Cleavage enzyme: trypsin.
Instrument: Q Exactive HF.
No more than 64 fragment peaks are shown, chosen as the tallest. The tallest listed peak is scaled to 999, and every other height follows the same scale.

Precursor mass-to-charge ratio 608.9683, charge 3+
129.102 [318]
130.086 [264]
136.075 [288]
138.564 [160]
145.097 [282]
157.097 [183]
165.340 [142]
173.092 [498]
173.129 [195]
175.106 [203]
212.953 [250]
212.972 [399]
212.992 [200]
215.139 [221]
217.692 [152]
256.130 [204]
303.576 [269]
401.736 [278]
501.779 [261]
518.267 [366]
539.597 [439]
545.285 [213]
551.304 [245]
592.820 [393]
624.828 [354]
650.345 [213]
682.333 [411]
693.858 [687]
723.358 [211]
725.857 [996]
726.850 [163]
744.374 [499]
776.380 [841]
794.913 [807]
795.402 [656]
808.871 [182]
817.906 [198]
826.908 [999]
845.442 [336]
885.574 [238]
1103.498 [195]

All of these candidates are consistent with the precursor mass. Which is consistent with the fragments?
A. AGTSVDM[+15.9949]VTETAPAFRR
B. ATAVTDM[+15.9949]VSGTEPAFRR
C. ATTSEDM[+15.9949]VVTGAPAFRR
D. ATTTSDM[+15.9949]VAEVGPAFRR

Best fit: D
Matched b and y ions by option: 0 for A, 2 for B, 3 for C and 9 for D.

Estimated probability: 99%
Explained peaks: {"401.736": "y7²⁺", "501.779": "y9²⁺", "551.304": "y10²⁺", "624.828": "y11²⁺", "682.333": "y12²⁺", "725.857": "y13²⁺", "776.380": "y14²⁺", "826.908": "y15²⁺", "173.092": "b2", "650.345": "y12-CH4SO²⁺", "693.858": "y13-CH4SO²⁺", "817.906": "y15-H2O²⁺", "256.130": "b3-H2O", "145.097": "a2"}